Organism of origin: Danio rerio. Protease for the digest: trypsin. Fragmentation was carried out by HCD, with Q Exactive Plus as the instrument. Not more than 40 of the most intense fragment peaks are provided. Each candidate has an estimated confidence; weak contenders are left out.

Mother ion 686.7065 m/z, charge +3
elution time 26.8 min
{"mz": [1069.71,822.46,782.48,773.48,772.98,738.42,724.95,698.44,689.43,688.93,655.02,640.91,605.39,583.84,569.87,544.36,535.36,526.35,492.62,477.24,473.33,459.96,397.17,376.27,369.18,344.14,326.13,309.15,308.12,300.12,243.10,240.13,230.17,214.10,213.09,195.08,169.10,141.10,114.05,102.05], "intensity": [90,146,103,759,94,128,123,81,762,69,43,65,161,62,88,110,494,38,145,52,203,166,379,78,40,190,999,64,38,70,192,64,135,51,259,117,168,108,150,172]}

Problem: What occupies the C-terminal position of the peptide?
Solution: Lysine (K).

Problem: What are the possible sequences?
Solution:
1. (ac)-AETAPAPAAS(ph)PAK(tmt)APK(tmt) - 0.99

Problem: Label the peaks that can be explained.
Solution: 102.05 is immonium E; 114.05 is b1; 141.10 is internal AP-CO; 169.10 is internal AP; 230.17 is tag ion; 240.13 is internal APA; 243.10 is b2; 326.13 is b3-H2O; 344.14 is b3; 376.27 is y1; 397.17 is b4-H2O; 473.33 is y2; 526.35 is y3-H2O; 535.36 is y6(2+); 544.36 is y3; 569.87 is y7-H3PO4(2+); 605.39 is y8-H3PO4(2+); 640.91 is y9-H3PO4(2+); 689.43 is y10-H3PO4(2+); 724.95 is y11-H3PO4(2+); 738.42 is y10(2+); 773.48 is y12-H3PO4(2+); 822.46 is y12(2+); 1069.71 is y6

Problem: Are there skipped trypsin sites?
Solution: 1, C-terminal to K13.

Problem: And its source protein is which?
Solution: Histone H1 (si:dkey-23a13.17, A0A140LH24), residues 2 to 17; the same sequence is also encoded elsewhere (other genes: 2).

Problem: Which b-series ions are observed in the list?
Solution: b1, b2 and b3.